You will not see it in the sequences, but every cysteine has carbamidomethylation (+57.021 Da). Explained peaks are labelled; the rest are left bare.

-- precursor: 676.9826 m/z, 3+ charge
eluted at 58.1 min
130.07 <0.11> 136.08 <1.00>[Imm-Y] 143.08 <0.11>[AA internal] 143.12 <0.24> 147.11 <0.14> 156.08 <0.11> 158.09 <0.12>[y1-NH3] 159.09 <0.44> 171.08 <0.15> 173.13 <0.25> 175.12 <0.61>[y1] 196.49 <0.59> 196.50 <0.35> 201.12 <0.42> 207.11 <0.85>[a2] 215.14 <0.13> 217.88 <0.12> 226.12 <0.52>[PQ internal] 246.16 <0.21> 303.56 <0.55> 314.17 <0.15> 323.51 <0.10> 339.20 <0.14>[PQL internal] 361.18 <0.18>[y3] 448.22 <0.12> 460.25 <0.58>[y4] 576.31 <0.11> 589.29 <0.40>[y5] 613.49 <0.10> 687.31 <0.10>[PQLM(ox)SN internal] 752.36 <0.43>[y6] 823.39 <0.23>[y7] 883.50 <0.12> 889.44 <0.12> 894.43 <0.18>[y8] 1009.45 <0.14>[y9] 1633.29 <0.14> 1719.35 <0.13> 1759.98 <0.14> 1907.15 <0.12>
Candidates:
1. SFPQLM(ox)SNVDAAYEVADR, medium, 70%
2. SFP(ox)QLMSNVDAAYEVADR, very low, 20%
Positional isomers that this scan does not fully resolve.
Organism: Equus caballus
Measured neutral mass: 2027.926 Da

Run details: In terms of species, the sample is from Equus caballus. Conditions of this sample: material: dentin. Digestion was done with trypsin. Instrument used: Q Exactive HF.